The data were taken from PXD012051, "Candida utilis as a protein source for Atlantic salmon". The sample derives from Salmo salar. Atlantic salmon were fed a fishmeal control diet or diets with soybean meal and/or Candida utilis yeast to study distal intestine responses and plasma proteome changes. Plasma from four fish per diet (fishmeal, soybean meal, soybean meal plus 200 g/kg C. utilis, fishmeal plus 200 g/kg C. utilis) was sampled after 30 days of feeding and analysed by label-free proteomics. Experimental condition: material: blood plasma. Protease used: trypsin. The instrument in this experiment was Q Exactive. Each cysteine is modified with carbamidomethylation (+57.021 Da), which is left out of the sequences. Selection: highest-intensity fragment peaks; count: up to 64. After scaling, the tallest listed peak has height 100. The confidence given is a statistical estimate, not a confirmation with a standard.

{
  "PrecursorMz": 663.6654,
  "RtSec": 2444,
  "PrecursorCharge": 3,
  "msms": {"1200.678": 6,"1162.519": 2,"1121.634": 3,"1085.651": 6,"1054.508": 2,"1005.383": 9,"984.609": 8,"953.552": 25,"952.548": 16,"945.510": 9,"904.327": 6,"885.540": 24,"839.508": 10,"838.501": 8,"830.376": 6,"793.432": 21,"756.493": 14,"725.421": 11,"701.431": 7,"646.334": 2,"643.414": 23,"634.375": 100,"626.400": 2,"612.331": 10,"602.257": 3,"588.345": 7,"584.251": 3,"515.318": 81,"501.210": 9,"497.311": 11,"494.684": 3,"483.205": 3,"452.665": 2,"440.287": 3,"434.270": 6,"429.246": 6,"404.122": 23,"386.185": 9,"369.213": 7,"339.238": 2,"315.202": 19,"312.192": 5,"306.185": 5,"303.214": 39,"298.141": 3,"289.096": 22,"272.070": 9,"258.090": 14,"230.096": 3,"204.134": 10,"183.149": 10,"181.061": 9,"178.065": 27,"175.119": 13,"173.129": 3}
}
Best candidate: CQDPCKDTVEIKPITGK (confidence 0.99)
Chemical formula: C83H141N23O29S2
Theoretical neutral mass: 1987.9707 Da
Precursor error: +1.8 ppm
Backbone bonds with an ion: 10 of 16
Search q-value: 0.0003
From protein: Fibrinogen gamma chain (fgg, A0A1S3RF10)
Organism: Salmo salar
Neutral mass: 1987.974 Da
Labelled peaks: y2 (204.134), int(PC-CO) (230.096), int(PC) (258.090), b2-NH3 (272.070), b2 (289.096), int(PIT) (312.192), int(IKP) (339.238), int(PITG) (369.213), int(PCK) (386.185), b3 (404.122), y8-H2O²⁺ (434.270), int(KPIT) (440.287), b7²⁺ (452.665), b8-NH3²⁺ (494.684), y5-H2O (497.311), int(DPCK) (501.210), y5 (515.318), int(PCKDT) (602.257), y6 (643.414), y7 (756.493), y14²⁺ (793.432), y8 (885.540), b7 (904.327), y9 (984.609), b8 (1005.383), y10 (1085.651), y11 (1200.678)